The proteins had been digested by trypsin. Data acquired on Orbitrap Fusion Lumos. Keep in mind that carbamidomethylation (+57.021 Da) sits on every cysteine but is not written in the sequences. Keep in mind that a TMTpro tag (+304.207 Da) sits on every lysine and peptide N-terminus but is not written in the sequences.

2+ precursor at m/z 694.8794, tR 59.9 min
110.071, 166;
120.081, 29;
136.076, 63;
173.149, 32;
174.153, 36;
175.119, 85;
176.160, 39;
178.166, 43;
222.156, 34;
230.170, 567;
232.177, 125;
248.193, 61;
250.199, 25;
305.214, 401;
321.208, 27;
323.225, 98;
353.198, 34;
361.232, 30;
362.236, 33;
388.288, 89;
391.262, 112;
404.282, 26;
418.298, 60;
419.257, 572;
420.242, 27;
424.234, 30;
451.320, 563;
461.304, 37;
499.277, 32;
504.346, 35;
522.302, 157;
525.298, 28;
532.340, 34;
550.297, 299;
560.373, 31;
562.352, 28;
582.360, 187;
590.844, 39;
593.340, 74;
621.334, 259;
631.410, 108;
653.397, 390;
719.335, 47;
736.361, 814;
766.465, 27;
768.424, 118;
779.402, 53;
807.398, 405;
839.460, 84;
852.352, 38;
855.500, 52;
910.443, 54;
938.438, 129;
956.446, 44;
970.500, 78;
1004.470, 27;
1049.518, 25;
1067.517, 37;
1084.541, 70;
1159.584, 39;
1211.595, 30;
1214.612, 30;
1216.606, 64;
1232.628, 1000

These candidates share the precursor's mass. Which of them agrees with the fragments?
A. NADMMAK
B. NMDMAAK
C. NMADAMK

C fits best. The matched b and y ions number 6 for A, 7 for B and 12 for C.

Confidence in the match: very strong
What each peak is: 451.320 = y1 +K | 582.360 = y2 +M | 653.397 = y3 +A | 768.424 = y4 +D | 839.460 = y5 +A | 970.500 = y6 +M | 419.257 = b1 +N | 550.297 = b2 +M | 621.334 = b3 +A | 736.361 = b4 +D | 807.398 = b5 +A | 938.438 = b6 +M | 719.335 = b4-NH3 | 391.262 = a1 | 522.302 = a2 | 593.340 = a3 | 779.402 = a5 | 910.443 = a6 | 305.214 = cleaved tag